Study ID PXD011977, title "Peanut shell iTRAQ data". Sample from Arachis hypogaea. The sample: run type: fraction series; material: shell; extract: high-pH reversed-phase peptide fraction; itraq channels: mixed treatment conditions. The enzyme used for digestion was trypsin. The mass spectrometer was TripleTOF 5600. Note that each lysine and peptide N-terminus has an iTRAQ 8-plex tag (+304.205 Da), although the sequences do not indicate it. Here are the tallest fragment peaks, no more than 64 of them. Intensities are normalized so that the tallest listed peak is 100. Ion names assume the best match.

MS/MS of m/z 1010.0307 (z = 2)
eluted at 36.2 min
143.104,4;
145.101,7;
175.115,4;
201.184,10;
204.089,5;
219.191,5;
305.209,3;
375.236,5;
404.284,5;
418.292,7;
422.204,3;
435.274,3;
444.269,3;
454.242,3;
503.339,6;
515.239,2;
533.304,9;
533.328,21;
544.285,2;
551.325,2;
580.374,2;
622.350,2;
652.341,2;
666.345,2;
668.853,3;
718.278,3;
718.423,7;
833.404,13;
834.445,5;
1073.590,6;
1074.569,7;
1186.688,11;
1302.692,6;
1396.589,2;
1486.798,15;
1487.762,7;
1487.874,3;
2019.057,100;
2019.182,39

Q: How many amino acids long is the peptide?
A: It has 15 residues.

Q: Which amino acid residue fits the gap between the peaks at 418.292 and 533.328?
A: The observed gap, 115.036, agrees with the residue mass of aspartate (D), 115.027.

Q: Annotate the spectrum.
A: 375.24 -> y3 +SLR, 718.42 -> y6 +TLE, 1073.59 -> y9 +QQV, 1186.69 -> y10 +I, 1486.80 -> y13 +GQD, 418.29 -> b1 +I, 533.33 -> b2 +D, 1074.57 -> b7

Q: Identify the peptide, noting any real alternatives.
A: IDGQDIQQVTLESLR
Confidence: near certain

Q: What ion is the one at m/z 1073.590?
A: That's y9 at m/z 1073.590, in other words the last 9 residues (QQVTLESLR), charge 1+.